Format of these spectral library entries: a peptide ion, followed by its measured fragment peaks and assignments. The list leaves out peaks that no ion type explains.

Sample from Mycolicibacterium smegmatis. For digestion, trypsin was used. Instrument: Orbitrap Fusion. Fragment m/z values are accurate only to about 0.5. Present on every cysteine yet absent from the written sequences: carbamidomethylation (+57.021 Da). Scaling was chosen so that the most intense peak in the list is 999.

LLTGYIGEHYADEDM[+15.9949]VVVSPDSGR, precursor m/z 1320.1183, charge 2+
136.0 (104) "imm(Y)"
175.2 (309) "y1"
232.2 (106) "y2"
300.3 (146) "a3"
319.2 (610) "y3"
417.2 (97) "y4-NH3"
520.3 (228) "a5"
531.2 (688) "y5"
532.2 (268) "y5 M+1"
548.3 (167) "b5"
618.3 (999) "y6"
619.3 (309) "y6 M+1"
717.4 (412) "y7"
718.3 (135) "y7 M+1"
816.4 (183) "y8"
956.5 (124) "a9"
984.4 (177) "b9"
985.6 (96) "b9 M+1"
1062.5 (101) "y10"
1333.7 (114) "b12"
Confidence: very strong, 99%